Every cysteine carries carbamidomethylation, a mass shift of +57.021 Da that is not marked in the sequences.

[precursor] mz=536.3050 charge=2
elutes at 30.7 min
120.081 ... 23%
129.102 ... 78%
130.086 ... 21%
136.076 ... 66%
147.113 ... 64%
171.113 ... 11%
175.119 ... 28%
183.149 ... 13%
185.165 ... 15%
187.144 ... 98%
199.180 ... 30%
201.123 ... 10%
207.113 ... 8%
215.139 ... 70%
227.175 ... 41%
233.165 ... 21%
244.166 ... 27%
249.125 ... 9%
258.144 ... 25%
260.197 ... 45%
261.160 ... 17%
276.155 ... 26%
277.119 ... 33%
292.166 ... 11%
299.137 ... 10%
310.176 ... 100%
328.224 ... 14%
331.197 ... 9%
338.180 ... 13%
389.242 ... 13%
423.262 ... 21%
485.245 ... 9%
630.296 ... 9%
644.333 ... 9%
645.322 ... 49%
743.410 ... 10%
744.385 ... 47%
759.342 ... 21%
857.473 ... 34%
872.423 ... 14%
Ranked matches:
1. TLLVGGQ(deam)ASPK | 95%
Mods: deamidation on Q7; Chemical formula: C47H82N12O16; Theoretical neutral mass: 1070.5972 Da; Error: -1.6 ppm; Bonds covered: 6 of 10; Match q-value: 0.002; Stretches of unproven order: T1-L2, G5-A8
Peaks accounted for:
147.11,y1
244.17,y2
331.20,y3
645.32,y7
744.39,y8
857.47,y9
215.14,b2
328.22,b3
129.10,y1-H2O
130.09,y1-NH3
187.14,a2

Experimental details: The sample: organism: Metallosphaera javensis and Candidatus Micrarchaeota ARM-1; material: whole cells; treatment: co-culture with symbiont ARM-1. Proteolysis was carried out with trypsin. Fragmentation: HCD; instrument: Orbitrap Exploris 480.